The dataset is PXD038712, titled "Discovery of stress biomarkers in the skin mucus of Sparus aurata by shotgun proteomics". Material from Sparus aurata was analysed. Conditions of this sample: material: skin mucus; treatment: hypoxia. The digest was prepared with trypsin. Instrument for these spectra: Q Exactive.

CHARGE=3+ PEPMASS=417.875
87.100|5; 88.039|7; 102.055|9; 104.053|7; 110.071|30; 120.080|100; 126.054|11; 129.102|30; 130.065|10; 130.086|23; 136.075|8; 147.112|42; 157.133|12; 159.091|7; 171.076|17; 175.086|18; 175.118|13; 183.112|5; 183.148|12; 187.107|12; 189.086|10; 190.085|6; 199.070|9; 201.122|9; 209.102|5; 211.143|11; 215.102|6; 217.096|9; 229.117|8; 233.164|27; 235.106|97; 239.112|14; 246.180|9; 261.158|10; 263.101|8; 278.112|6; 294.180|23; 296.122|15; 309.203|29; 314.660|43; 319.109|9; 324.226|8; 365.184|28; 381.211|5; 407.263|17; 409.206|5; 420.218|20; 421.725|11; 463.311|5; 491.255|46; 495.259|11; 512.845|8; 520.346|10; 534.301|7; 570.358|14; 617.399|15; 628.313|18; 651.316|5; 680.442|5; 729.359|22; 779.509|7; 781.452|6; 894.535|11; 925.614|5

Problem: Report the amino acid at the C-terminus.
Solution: The residue is arginine (R).

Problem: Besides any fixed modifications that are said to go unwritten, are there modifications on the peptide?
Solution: Modifications to report: none.

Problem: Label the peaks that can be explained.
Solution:
y1 +R: 175.118
y4 +SSA: 420.218
y5 +A: 491.255
y6 +H: 628.313
y6^2: 314.660
y7 +T: 729.359
y7^2: 365.184
y8^2 +L: 421.725
y9^2 +F: 495.259
b2 +DF: 263.101
a1: 88.039
a2: 235.106
int. HA: 209.102
int. FL-CO: 233.164
int. TH: 239.112
int. FL: 261.158
Imm-H: 110.071
Imm-F: 120.080

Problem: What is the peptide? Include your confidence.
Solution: DFFLTHASSAR
P(correct): 99%
Not ruled out: n/a

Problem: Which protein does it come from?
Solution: Calpain-1 catalytic subunit (CAPN1, A0A671V5F1), residues 454 to 464 (other genes whose proteins hold it: 1).

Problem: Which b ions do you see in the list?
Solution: b2.

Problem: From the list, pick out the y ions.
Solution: y1, y4, y5, y6, y7, y8 and y9.

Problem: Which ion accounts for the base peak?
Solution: The m/z 120.080 peak is Imm-F, meaning the immonium ion of phenylalanine.